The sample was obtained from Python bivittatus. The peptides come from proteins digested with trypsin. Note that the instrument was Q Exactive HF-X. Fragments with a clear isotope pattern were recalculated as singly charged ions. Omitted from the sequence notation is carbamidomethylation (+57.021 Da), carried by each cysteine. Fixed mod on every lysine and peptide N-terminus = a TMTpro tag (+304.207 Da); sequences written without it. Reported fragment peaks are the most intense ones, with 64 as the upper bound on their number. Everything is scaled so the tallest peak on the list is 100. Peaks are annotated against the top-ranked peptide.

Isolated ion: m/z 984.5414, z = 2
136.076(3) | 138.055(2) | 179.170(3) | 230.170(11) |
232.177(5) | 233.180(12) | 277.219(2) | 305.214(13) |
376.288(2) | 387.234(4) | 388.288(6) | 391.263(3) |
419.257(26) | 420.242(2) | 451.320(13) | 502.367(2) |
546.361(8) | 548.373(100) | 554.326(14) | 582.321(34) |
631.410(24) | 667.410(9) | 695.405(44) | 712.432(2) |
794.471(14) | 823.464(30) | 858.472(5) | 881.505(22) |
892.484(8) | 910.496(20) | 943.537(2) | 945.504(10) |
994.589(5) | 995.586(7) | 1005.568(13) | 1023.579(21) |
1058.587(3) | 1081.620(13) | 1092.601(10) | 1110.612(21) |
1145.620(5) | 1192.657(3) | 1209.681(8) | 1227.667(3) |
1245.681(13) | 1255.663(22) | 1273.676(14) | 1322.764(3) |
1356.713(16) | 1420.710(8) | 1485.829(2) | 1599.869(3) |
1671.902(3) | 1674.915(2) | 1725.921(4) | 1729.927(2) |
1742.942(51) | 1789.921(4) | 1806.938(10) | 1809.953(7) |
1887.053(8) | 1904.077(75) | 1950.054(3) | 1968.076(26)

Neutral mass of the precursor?
Result 1967.068 Da; calc: (m/z − 1.00728) × 2.

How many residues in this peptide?
A total of 11 residues.

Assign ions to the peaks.
imm. Y (136.08), cleaved tag (305.21), a1 (391.26), b1 (419.26), y1 (451.32), y2 (548.37), a2 (554.33), b2 (582.32), y3-CH4SO (631.41), a3 (667.41), b3 (695.41), y4-CH4SO (794.47), b4 (823.46), y4 (858.47), y5-CH4SO (881.51), b5-H2O (892.48), b5 (910.50), y5 (945.50), y6-CH4SO (994.59), a6 (995.59), b6-H2O (1005.57), b6 (1023.58), y6 (1058.59), y7-CH4SO (1081.62), b7-H2O (1092.60), b7 (1110.61), y7 (1145.62), y8-CH4SO (1209.68), a8 (1245.68), b8-H2O (1255.66), b8 (1273.68), y9-CH4SO (1322.76), b9-CH4SO (1356.71), b9 (1420.71), y10-CH4SO (1485.83), p (1968.08)

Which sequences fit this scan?
NYIQSLSYM(+15.99)PK
Chance of being right: 0.99
Competing matches: none found

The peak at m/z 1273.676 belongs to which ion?
Assignment for m/z 1273.676: b8, i.e. the first 8 residues (NYIQSLSY), charge 1+.

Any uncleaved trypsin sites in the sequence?
None present.

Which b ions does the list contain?
b1, b2, b3, b4, b5, b6, b7, b8 and b9.